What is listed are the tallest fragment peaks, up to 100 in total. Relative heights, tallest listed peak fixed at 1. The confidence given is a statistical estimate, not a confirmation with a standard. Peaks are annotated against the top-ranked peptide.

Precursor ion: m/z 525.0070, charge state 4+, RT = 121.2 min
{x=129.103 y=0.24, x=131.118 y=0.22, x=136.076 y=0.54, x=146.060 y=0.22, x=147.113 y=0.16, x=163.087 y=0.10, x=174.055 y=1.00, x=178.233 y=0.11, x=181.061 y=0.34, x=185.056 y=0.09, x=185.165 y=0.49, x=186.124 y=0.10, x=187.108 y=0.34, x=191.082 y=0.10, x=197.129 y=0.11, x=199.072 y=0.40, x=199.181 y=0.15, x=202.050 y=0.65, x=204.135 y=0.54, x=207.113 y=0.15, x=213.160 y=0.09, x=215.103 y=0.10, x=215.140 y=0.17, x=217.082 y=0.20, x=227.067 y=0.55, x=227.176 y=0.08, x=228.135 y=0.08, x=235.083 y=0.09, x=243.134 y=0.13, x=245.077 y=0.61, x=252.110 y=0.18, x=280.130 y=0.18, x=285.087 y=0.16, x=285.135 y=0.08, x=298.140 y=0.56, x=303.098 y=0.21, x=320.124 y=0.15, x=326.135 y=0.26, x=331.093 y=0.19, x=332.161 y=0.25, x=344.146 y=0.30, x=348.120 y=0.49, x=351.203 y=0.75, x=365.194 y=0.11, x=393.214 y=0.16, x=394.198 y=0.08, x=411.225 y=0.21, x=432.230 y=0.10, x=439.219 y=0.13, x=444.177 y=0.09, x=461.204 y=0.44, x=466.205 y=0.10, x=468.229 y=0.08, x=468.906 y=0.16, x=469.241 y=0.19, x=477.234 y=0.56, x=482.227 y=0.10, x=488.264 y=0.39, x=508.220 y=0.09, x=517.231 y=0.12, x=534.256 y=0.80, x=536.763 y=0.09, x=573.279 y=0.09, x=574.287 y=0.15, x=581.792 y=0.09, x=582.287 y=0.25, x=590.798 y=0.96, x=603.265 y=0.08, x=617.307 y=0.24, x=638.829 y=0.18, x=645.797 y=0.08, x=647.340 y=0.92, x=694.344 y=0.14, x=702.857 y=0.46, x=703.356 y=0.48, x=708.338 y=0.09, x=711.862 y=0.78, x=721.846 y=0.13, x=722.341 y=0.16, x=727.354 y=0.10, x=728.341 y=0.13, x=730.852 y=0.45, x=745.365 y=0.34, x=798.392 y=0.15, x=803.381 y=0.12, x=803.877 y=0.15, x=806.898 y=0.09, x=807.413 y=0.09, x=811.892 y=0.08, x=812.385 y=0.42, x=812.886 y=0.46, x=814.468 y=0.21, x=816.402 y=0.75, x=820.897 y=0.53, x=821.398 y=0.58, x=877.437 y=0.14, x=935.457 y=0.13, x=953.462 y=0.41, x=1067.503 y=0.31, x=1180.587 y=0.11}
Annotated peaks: 129.103 [y1-H2O], 147.113 [y1], 185.165 [int. VI-CO], 186.124 [y2-H2O], 187.108 [y2-NH3], 199.181 [int. LL-CO], 204.135 [y2], 213.160 [int. VI], 215.103 [int. DV], 215.140 [int. EL-CO], 217.082 [a2], 227.067 [b2-H2O], 227.176 [int. LL], 228.135 [int. LN], 243.134 [int. EL], 245.077 [b2], 252.110 [int. NH], 285.135 [int. HF], 320.124 [int. W(diox)E-CO], 326.135 [b3-H2O], 332.161 [int. IW(diox)], 344.146 [b3], 348.120 [int. W(diox)E], 351.203 [y3], 365.194 [int. LNH], 394.198 [y10^3+], 439.219 [b4-H2O], 461.204 [int. IW(diox)E], 466.205 [int. HAQE], 468.229 [y8-H2O^2+], 477.234 [y8^2+], 488.264 [y4], 534.256 [y9^2+], 574.287 [int. IW(diox)EL], 581.792 [y10-H2O^2+], 582.287 [y10-NH3^2+], 590.798 [y10^2+], 617.307 [y5], 638.829 [y11-NH3^2+], 647.340 [y11^2+], 702.857 [y12-H2O^2+], 703.356 [y12-H2O^2+ isotope], 711.862 [y12^2+], 727.354 [y6-H2O], 728.341 [y6-NH3], 745.365 [y6], 798.392 [y7-H2O], 811.892 [y13-H2O^2+], 812.385 [y13-NH3^2+], 812.886 [y13-NH3^2+ isotope], 816.402 [y7], 820.897 [y13^2+], 821.398 [y13^2+ isotope], 877.437 [y14^2+], 935.457 [y8-H2O], 953.462 [y8], 1067.503 [y9], 1180.587 [y10]
ID: EDVIW(diox)ELLNHAQEHFGK (prob. 0.90)
Mods: dioxidation on W5 | Formula: C94H137N25O30 | Bonds covered: 15 of 16 | Protein match: Serotransferrin (TF, Q29443) | Residues: 283-299 | Organism: Bos taurus

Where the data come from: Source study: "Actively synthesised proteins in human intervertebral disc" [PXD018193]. The sample analysed here came from Homo sapiens. Conditions of this sample: material: annulus fibrosus; clinical group: adolescent idiopathic scoliosis (young, non-degenerated); treatment: ex vivo explant culture with heavy arginine and lysine in hypoxia (1% oxygen); time: 7 days; medium: arginine- and lysine-free alpha-MEM with 10% dialysed FBS, Arg6 and Lys4. Digested with trypsin. The peptide ions were fragmented by HCD; the mass spectrometer was Orbitrap Fusion Lumos.